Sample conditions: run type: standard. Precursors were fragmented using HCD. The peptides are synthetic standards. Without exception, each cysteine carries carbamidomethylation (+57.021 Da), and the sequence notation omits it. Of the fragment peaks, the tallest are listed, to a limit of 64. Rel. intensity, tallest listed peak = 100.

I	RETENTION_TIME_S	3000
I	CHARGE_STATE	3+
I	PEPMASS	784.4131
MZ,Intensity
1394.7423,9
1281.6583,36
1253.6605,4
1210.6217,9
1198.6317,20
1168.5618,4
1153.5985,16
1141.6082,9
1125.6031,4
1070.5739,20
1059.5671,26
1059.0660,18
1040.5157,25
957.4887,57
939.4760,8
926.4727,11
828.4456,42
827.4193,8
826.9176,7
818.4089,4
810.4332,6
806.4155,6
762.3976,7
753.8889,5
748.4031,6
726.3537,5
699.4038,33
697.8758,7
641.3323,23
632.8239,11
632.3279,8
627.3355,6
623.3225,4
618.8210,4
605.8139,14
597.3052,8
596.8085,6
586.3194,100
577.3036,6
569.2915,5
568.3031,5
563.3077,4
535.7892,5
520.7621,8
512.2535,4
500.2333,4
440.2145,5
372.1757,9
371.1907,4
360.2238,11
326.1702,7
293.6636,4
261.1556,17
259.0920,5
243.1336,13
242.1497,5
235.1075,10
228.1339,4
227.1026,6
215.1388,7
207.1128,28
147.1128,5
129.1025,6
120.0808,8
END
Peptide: SFSTFRSLNIGALEELPEVNK
Reliability: 0.99
Modified residues: none | Formula: C105H167N27O34 | Error: +0.3 ppm | Intensity explained: 95% | Precursor neutral mass: 2350.217 Da | Residues whose order the peaks leave open: S1-F2, S3-R6, S7-L8, P17-E18
Ions assigned: imm F at 120.0808, y1-H2O+ at 129.1025, y1+ at 147.1128, a2+ at 207.1128, internal LE-CO at 215.1388, internal PE at 227.1026, internal LN at 228.1339, b2+ at 235.1075, internal IGA at 242.1497, internal LE at 243.1336, internal EE at 259.0920, y2+ at 261.1556, y5++ at 293.6636, internal PEV at 326.1702, y3+ at 360.2238, internal GALE at 371.1907, internal LEE at 372.1757, internal PEVN at 440.2145, b9-NH3++ at 512.2535, b9++ at 520.7621, y9++ at 535.7892, y5-H2O+ at 568.3031, y5-NH3+ at 569.2915, b10++ at 577.3036, y5+ at 586.3194, b11-H2O++ at 596.8085, b11-NH3++ at 597.3052, b11++ at 605.8139, b12-H2O++ at 632.3279, b12-NH3++ at 632.8239, b12++ at 641.3323, b13++ at 697.8758, y6+ at 699.4038, b6+ at 726.3537, b14-NH3++ at 753.8889, b14++ at 762.3976, y7-H2O+ at 810.4332, b15-NH3++ at 818.4089, b15++ at 826.9176, b15++ M+1 at 827.4193, y7+ at 828.4456, b8+ at 926.4727, y8-H2O+ at 939.4760, y8+ at 957.4887, b9+ at 1040.5157, y19++ at 1059.0660, y19++ M+1 at 1059.5671, y9+ at 1070.5739, a10+ at 1125.6031, y10+ at 1141.6082, b10+ at 1153.5985, y11+ at 1198.6317, b11+ at 1210.6217, a12+ at 1253.6605, b12+ at 1281.6583, b13+ at 1394.7423